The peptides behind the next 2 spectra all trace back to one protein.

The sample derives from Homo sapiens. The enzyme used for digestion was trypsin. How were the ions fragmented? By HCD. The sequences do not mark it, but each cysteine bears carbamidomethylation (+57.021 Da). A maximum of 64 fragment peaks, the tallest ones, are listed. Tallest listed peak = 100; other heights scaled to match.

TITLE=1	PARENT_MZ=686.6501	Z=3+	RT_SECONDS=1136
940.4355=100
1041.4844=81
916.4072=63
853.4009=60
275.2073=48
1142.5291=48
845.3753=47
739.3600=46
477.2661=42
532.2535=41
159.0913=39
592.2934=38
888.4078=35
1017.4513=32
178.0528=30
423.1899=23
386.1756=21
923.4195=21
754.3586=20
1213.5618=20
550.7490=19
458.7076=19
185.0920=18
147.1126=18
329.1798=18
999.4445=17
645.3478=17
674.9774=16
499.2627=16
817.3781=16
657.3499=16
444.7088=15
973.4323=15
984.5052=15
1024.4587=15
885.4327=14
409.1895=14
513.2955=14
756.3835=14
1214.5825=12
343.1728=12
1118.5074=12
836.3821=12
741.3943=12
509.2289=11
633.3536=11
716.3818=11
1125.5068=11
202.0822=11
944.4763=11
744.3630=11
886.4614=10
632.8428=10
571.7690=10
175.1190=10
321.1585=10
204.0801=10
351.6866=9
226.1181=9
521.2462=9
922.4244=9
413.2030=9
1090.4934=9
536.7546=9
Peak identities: 147.11 is y1; 159.09 is immonium W; 202.08 is a3; 275.21 is y2; 343.17 is b6^2+; 386.18 is b4; 423.19 is b7^2+; 458.71 is b8^2+; 477.27 is y4; 499.26 is b5; 509.23 is b9^2+; 513.30 is int. GRLW; 521.25 is y9^2+; 550.75 is b10-H2O^2+; 571.77 is y10^2+; 592.29 is y5; 739.36 is y6; 817.38 is a7; 836.38 is y7-NH3; 845.38 is b7; 853.40 is y7; 888.41 is a8; 916.41 is b8; 922.42 is y8-H2O; 940.44 is y8; 999.44 is b9-H2O; 1017.45 is b9; 1024.46 is y9-NH3; 1041.48 is y9; 1118.51 is b10; 1125.51 is y10-NH3; 1142.53 is y10; 1213.56 is y11
Proposed sequence: GDGRLWCATTSNFDSDKK
Certainty: near certain

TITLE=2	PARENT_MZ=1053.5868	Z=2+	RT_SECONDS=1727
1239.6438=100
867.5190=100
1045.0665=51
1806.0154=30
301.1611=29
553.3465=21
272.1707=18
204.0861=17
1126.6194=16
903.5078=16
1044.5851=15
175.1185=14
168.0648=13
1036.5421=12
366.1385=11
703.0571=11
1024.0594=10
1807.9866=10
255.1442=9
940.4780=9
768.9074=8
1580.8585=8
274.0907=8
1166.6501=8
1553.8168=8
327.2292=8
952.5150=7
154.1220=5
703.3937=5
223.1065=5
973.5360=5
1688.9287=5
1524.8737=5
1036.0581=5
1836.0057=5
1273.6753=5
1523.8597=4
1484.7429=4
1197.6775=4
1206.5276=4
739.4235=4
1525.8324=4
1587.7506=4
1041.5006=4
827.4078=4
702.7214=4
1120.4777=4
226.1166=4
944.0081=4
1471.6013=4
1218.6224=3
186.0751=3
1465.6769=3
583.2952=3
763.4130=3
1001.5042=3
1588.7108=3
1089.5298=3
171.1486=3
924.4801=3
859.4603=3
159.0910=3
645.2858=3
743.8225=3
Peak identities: 159.09 is immonium W; 175.12 is y1; 226.12 is int. PQ; 255.14 is y2-NH3; 272.17 is y2; 301.16 is b3; 553.35 is y5; 583.30 is b6; 739.42 is y6; 768.91 is b14-NH3^2+; 827.41 is b8; 867.52 is y7; 903.51 is y16^2+; 1036.54 is b10-NH3; 1044.59 is p-H2O^2+; 1045.07 is p-NH3^2+; 1166.65 is y10; 1239.64 is b12; 1523.86 is y13; 1524.87 is y13 isotope; 1525.83 is a14; 1553.82 is b14; 1806.02 is y16
Proposed sequence: GSRPQGPFLIADKWPALPR
Certainty: near certain

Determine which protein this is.
Matrix metalloproteinase-9 (MMP9, P14780).

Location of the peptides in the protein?
GDGRLWCATTSNFDSDKK (367-384), GSRPQGPFLIADKWPALPR (547-565).

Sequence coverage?
The peptides cover 37 of the 707 residues, i.e. 5%.